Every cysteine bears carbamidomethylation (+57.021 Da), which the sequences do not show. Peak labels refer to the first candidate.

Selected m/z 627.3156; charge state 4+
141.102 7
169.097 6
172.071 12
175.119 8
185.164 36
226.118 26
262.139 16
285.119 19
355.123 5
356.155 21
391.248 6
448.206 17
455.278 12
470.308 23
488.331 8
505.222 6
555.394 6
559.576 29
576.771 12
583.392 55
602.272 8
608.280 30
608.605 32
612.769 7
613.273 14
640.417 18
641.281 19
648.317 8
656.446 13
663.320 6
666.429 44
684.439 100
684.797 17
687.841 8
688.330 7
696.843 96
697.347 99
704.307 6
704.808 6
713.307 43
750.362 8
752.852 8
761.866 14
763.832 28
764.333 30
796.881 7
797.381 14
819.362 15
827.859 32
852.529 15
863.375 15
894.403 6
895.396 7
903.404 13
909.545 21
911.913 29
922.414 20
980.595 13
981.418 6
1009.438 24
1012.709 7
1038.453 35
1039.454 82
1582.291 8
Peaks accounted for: 141.102 internal-PA-CO; 169.097 internal-PA; 172.071 internal-GGG; 226.118 internal-PAG; 262.139 y2; 391.248 b7^2+; 448.206 y4; 455.278 b9^2+; 470.308 b4; 505.222 y10^2+; 555.394 a5; 583.392 b5; 612.769 y13^2+; 641.281 y14^2+; 656.446 a6; 666.429 b6-H2O; 684.439 b6; 684.797 y15^2+; 704.307 y16-H2O^2+; 704.808 y16-H2O^2+ isotope; 713.307 y16^2+; 750.362 y7; 763.832 y17^2+; 764.333 y17^2+ isotope; 827.859 y19^2+; 852.529 b8; 863.375 y20^2+; 909.545 b9; 911.913 y21^2+; 922.414 y9; 980.595 b10; 1009.438 y10
Peptide call: RVTLLTPAGATGSGGGTSGDSSKGEDK
Confidence: confident
Elemental formula: C101H172N32O42; Precursor mass error: +1.0 ppm; Intensity explained: 50%; Source protein: Regulator of nonsense transcripts 3B (UPF3B, Q9BZI7); Protein's organism: Homo sapiens; Order not shown by the fragments: R1-L4, G15-T17, G19-D20, S21-K23, G24-E25, D26-K27

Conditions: The sample was sourced from Homo sapiens. Sample details: strain: NB4; material: cells; medium: RPMI-1640; method: label-free nanoLC-MS/MS, Q Exactive, Top10 HCD. Peptides were generated by digestion with trypsin. Precursor fragmentation: HCD.